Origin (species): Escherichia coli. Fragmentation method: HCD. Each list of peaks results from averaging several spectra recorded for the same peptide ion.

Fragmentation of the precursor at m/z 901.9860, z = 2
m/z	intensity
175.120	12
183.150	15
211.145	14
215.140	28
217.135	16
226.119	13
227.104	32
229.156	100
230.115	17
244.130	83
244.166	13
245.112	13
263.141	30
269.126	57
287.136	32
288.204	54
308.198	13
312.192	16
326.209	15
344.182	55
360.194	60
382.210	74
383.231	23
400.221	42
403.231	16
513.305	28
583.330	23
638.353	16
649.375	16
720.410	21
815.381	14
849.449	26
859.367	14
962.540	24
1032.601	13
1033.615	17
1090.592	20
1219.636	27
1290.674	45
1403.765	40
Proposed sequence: AAT(+43.01)ILAEQLEAFVDLR (very high, 99%)
Elemental formula: C80H131N21O26; Calculated monoisotopic mass: 1801.9574 Da; Share of listed intensity explained: 45%; Bonds covered: 12 of 15; Source protein: DNA-directed RNA polymerase subunit alpha (rpoA, P0A7Z4); Protein positions: 220-235; Protein's organism: Escherichia coli; Order not shown by the fragments: A1-T3, F12-V13
What each peak is:
175.120	y1
269.126	b3-18
287.136	b3
288.204	y2
382.210	b4-18
400.221	b4
403.231	y3
513.305	b5
649.375	y5
720.410	y6
849.449	y7
962.540	y8
1090.592	y9
1219.636	y10
1290.674	y11
1403.765	y12